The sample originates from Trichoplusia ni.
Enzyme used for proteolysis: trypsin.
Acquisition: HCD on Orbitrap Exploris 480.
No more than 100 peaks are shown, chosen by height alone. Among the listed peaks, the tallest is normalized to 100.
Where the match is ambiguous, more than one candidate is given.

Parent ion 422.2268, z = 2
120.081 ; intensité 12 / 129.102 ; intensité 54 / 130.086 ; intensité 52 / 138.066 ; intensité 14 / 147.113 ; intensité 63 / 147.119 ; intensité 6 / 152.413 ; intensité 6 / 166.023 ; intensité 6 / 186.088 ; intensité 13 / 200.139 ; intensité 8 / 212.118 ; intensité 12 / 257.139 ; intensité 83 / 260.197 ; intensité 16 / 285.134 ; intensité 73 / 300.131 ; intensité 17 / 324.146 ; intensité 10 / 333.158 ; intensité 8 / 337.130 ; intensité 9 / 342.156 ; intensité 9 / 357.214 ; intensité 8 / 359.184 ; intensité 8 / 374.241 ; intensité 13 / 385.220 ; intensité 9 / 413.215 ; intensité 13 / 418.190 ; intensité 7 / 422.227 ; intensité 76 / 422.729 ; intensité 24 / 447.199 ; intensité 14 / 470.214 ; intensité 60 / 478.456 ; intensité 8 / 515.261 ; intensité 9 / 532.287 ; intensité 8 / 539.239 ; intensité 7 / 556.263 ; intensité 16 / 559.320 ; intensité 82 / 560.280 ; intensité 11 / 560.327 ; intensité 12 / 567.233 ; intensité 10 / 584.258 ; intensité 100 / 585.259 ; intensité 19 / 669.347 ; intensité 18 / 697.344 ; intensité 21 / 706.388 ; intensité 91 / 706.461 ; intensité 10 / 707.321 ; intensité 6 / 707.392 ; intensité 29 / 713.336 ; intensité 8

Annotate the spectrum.
147.113 (y1 +K) | 260.197 (y2 +L) | 374.241 (y3 +N) | 559.320 (y5 +GQ) | 706.388 (y6 +F) | 285.134 (b2 +HF) | 342.156 (b3 +G) | 470.214 (b4 +Q) | 584.258 (b5 +N) | 697.344 (b6 +L) | 129.102 (y1-H2O) | 130.086 (y1-NH3) | 357.214 (y3-NH3) | 324.146 (b3-H2O) | 567.233 (b5-NH3) | 257.139 (a2) | 556.263 (a5) | 669.347 (a6) | 422.227 (parent²⁺) | 186.088 (int. GQ) | 300.131 (int. GQN) | 333.158 (int. FGQ) | 413.215 (int. GQNL) | 447.199 (int. FGQN) | 120.081 (immonium F) | 422.729 (parent²⁺ M+1) | 560.327 (y5 M+1) | 585.259 (b5 M+1) | 707.392 (y6 M+1)

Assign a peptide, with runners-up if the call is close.
HFGQNLK (confidence 99%)

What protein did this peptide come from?
glycogenin glucosyltransferase (LOC113496976, A0A7E5VV25), residues 203 to 209.

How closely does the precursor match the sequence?
The computed m/z is 422.2272; the error is therefore -1.0 ppm.